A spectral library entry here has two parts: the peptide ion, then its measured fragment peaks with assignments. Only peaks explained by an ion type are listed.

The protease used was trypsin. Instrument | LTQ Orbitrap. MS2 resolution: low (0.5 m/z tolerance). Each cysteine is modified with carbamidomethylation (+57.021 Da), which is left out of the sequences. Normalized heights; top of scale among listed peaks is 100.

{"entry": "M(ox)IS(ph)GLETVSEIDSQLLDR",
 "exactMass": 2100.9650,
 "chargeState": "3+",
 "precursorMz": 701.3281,
 "mz": [290.19, 330.30, 403.36, 428.09, 507.82, 516.22, 588.59, 686.30, 731.46, 785.00, 846.44, 847.51, 850.51, 858.02, 906.80, 909.52, 910.47, 915.49, 927.38, 959.65, 964.77, 1088.70, 1143.58, 1256.59, 1273.58],
 "ab": [39, 7, 35, 5, 12, 26, 17, 6, 14, 9, 23, 6, 100, 11, 31, 18, 5, 5, 55, 21, 6, 8, 19, 6, 5],
 "ann": ["y2", "b3-H3PO4", "y3", "b3", "b9 2+", "y4", "y10 2+", "b12 2+", "y6", "b14-H2O 2+", "y7", "y7 iso1", "b15 2+", "b16-H3PO4 2+", "b16 2+", "b8-H2O", "b8-H2O iso1", "b17-H3PO4 2+", "b8", "y8", "b17 2+", "y9", "b10", "b11", "b12-H3PO4"]}
How sure: 90%
Other candidates: M(ox)ISGLET(ph)VSEIDSQLLDR, 5%

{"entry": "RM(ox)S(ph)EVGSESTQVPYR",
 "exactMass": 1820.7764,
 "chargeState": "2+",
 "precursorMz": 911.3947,
 "mz": [418.26, 435.25, 436.33, 534.17, 699.28, 756.23, 850.47, 851.29, 902.44, 1123.69, 1124.59, 1222.77, 1223.82, 1270.44, 1288.64, 1333.75, 1351.52, 1387.55, 1388.41, 1420.76],
 "ab": [13, 86, 14, 23, 33, 24, 52, 19, 100, 54, 37, 40, 10, 12, 23, 15, 67, 91, 20, 13],
 "ann": ["y3-NH3", "y3", "y3 iso1", "y4 or y9 2+", "b5", "b6", "y7", "y7 iso1", "prec-H2O 2+", "y10", "y10 iso1", "y11", "y11 iso1", "b11-H2O", "b11", "y12-H2O", "y12", "b12", "b12 iso1", "y13-H3PO4"]}
How sure: 99%

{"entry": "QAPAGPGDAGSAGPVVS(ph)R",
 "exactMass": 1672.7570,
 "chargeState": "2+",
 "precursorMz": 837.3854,
 "mz": [343.27, 408.29, 576.48, 596.45, 625.23, 637.39, 654.04, 689.15, 694.27, 765.34, 773.49, 811.58, 828.38, 909.41, 1020.41, 1249.70],
 "ab": [3, 8, 11, 10, 5, 11, 9, 100, 21, 11, 3, 4, 15, 23, 4, 3],
 "ann": ["y3-H3PO4", "b5-NH3", "y13-H3PO4 2+", "y6-H3PO4", "y13 2+", "y5", "y14 2+", "y15 2+ or y16-H3PO4 2+", "b8 or y6", "y7 or b9", "y17 2+", "y9-H3PO4", "prec-H2O 2+", "y9 or b11", "b13-NH3", "y13"]}
How sure: 95%
Other candidates: QAPAGPGDAGS(ph)AGPVVSR, 5%